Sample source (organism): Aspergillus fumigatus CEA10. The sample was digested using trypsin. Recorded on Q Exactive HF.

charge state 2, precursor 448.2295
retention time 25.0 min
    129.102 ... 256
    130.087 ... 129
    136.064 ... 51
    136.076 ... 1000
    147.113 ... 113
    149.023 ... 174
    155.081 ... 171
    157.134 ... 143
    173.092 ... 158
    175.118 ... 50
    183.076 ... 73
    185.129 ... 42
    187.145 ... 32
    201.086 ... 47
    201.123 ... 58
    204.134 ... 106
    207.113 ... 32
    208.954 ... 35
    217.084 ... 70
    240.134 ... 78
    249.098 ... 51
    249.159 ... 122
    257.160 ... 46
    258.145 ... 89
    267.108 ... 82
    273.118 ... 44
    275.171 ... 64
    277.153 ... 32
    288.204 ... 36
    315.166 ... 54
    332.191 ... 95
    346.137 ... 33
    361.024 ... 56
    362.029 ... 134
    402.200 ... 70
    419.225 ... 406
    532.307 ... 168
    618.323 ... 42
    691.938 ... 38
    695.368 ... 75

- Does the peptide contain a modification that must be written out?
  No, nothing to report.

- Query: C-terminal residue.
  Lysine (K).

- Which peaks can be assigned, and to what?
  147.11,y1
275.17,y2
332.19,y3
419.23,y4
532.31,y5
695.37,y6
201.09,b2
129.10,y1-18
130.09,y1-17
257.16,y2-18
258.15,y2-17
315.17,y3-17
402.20,y4-17
183.08,b2-18
346.14,b3-18
173.09,a2
201.12,LS internal
249.16,YL-28 internal
273.12,SGQ internal
277.15,YL internal
136.08,imm Y

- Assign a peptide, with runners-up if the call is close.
  EAYLSGQK
Estimated probability: 0.99

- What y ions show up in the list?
  y1, y2, y3, y4, y5 and y6.

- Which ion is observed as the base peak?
  The ion imm Y accounts for m/z 136.076: the immonium ion of tyrosine.

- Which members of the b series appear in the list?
  b2.